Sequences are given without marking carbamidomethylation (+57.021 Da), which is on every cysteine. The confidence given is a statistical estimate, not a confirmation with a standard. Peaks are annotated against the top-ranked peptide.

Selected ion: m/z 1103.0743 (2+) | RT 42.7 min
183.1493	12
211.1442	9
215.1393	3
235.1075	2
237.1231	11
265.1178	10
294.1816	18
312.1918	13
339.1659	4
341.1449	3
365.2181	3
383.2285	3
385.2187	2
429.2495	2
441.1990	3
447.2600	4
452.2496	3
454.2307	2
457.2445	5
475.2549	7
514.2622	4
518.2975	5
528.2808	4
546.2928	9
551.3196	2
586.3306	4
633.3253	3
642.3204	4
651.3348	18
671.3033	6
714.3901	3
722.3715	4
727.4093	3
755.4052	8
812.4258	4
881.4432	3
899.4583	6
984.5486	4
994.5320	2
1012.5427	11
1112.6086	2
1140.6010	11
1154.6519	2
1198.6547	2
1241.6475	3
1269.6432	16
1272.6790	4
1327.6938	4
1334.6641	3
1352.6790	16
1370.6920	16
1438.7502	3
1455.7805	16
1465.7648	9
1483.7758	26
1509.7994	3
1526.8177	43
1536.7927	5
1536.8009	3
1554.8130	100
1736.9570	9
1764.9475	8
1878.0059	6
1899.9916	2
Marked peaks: {"b14": 1554.81, "a14": 1526.82, "b13": 1483.78, "y6": 651.33, "PIT-H2O internal": 294.18, "b12-H2O": 1352.68, "b12": 1370.69, "b11": 1269.64, "a13": 1455.78, "PIT internal": 312.19, "PI-CO internal": 183.15, "b9": 1012.54, "b10": 1140.60, "TY-CO internal": 237.12, "TY internal": 265.12, "PI internal": 211.14, "a16": 1736.96, "PITYA internal": 546.29, "b13-H2O": 1465.76, "b16": 1764.95, "b6": 755.41, "PITY internal": 475.25, "b8": 899.46, "b5": 642.32, "y7": 722.37, "a9": 984.55, "b7": 812.43, "b4": 514.26, "y4": 441.20, "TLAP internal": 383.23, "b8-H2O": 881.44, "y6-H2O": 633.33, "a6": 727.41, "b14-H2O": 1536.80, "TL internal": 215.14, "a11": 1241.65, "YA internal": 235.11, "b3": 385.22, "a10": 1112.61, "b9-H2O": 994.53}
Proposed peptide: RVEEQLGSLQETLAPITYAS
Assignment confidence: confident, 99%
Elemental formula: C96H157N25O34
Explained intensity: 84%
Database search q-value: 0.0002
Source protein: Ribosomal protein L13a (LOC112288191, A9SHV1)
Residues the ladder does not order: R1-E3, P15-I16, T17-S20

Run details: Digestion: trypsin. Instrument = Q Exactive.